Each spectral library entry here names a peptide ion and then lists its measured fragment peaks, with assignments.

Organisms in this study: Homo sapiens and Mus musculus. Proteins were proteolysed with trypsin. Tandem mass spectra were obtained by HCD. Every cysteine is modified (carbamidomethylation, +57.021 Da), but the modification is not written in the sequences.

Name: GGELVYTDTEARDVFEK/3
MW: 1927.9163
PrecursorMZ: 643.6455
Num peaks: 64
110.071 32
115.050 26 b2
120.081 44 imm F
129.102 35 y1-H2O
130.049 6
130.086 15 y1-NH3
136.075 32 imm Y
147.113 32 y1
159.091 8
175.119 11
185.164 11 int(LV-CO)
197.128 7
201.123 10
213.087 11
213.159 6 int(LV)
215.139 6 int(EL-CO)
217.081 6 int(TD)
218.149 6
235.144 11
243.134 9 int(EL)
244.093 44 b3
253.166 6
255.145 5
258.142 10 y2-H2O
270.191 5
276.154 6 y2
298.141 6
311.171 6
329.182 8 a4
357.176 20 b4
423.223 6 y3
428.251 8
522.287 5 y4
547.774 11 y9^2
599.323 5
602.320 6
605.292 8 y10^2
615.370 12
633.808 6
634.314 16
655.815 29 y11^2
676.318 5
690.331 6
728.334 12 y12-H2O^2
737.346 100 y12^2
748.365 5
786.882 51 y13^2
803.412 5
829.430 6
830.402 5
843.424 15 y14^2
864.445 6
870.454 7
952.397 7
958.453 6
1013.473 5
1051.464 9
1094.572 7
1198.530 9
1209.578 12 y10
1310.620 16 y11
1327.569 10
1426.643 5
1473.683 6 y12
P(correct): 0.99

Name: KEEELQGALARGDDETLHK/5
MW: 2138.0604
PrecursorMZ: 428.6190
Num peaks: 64
110.071 100 imm H
120.081 18
129.066 28 int(GA)
129.102 43 y1-H2O
130.086 18 y1-NH3
136.075 20
147.113 34 y1
156.076 9
157.134 12
175.119 13
187.144 30 int(TL-CO)
197.128 10 int(TL-H2O)
212.102 8
213.087 9
215.139 15 int(TL)
218.150 17
240.135 13 b2-H2O
241.082 12 int(EE-H2O)
258.146 11 b2
259.092 8 int(EE)
266.160 15 y2-H2O
284.172 31 y2
305.172 12 y5-H2O^2
321.182 11
325.189 8
349.692 23
368.174 10
373.256 13
381.225 7
382.174 7
387.187 11 b3
397.257 7 y3
407.205 44
418.886 21 y11^3
422.880 43
442.566 10 y12^3
463.747 20
480.209 10
498.225 29
498.585 30
504.296 29
513.272 8
514.272 20
515.218 12
516.229 61 b4
535.766 9 y9^2
562.280 17 y10-H2O^2
571.283 90 y10^2
611.305 12 b5-H2O
618.821 10 y11-H2O^2
626.277 9
627.341 7 y5
627.825 74 y11^2
629.314 29 b5
642.335 25
646.341 18
663.339 12 y12^2
691.861 8 y13^2
743.382 24
757.357 12
813.406 16
858.394 22
867.393 8
971.480 17
P(correct): 0.99